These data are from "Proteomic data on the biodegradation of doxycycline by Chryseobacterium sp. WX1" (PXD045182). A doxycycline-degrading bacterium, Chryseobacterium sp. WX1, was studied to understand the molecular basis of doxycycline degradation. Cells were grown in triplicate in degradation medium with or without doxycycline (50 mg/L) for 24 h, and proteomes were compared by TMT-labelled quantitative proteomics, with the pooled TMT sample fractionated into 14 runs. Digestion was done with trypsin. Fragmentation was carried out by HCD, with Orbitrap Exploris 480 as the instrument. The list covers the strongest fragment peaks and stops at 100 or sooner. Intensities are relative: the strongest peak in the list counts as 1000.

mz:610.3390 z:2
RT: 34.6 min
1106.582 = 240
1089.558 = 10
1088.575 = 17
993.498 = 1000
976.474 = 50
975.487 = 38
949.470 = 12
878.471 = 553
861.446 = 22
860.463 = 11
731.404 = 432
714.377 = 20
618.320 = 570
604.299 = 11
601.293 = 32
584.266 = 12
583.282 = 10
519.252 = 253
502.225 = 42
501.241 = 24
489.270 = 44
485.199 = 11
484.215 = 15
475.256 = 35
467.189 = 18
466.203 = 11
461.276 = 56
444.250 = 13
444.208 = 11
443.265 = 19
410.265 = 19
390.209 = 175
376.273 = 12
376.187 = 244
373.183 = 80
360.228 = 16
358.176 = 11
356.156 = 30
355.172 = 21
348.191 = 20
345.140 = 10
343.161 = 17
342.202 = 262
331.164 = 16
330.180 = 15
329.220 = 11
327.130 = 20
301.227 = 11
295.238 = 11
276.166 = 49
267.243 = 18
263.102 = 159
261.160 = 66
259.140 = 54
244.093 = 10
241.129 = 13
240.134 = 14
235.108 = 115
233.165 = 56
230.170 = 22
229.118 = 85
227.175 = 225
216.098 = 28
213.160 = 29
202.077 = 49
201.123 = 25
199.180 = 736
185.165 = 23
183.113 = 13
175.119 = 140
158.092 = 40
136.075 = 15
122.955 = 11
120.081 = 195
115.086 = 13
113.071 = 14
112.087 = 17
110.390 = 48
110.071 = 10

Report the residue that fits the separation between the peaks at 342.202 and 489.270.
For a gap of 147.068, the match is phenylalanine (F), with residue mass 147.068.

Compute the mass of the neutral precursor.
Applying (m/z − 1.00728) × 2 yields 1218.663 Da.

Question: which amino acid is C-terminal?
Arginine, i.e. R.

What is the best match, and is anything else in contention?
ILDFLVENTR (near certain)

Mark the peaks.
imm. R-NH3 at 112.09; imm. F at 120.08; y1-NH3 at 158.09; y1 at 175.12; int. LV-CO at 185.17; a2 at 199.18; int. LD-CO at 201.12; int. LV at 213.16; int. NT at 216.10; b2 at 227.18; int. LD at 229.12; int. FL-CO at 233.17; int. DF-CO at 235.11; int. EN at 244.09; y2-NH3 at 259.14; int. FL at 261.16; int. DF at 263.10; y2 at 276.17; int. ENT-H2O at 327.13; b3 at 342.20; int. VEN at 343.16; int. ENT at 345.14; int. FLV at 360.23; y3-NH3 at 373.18; int. LDF at 376.19; y3 at 390.21; int. VENT at 444.21; a4 at 461.28; int. DFLV at 475.26; b4 at 489.27; y4-H2O at 501.24; y4-NH3 at 502.23; y4 at 519.25; y5-NH3 at 601.29; y5 at 618.32; y6-NH3 at 714.38; y6 at 731.40; y7-H2O at 860.46; y7-NH3 at 861.45; y7 at 878.47; y8-H2O at 975.49; y8-NH3 at 976.47; y8 at 993.50; y9-H2O at 1088.58; y9-NH3 at 1089.56; y9 at 1106.58

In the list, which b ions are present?
b2, b3 and b4.

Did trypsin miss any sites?
Zero.

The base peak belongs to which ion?
Identity of m/z 993.498: y8 - the last 8 residues (DFLVENTR), charge 1+.

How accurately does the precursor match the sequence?
The m/z calculates to 610.3377, so the error is +2.1 ppm.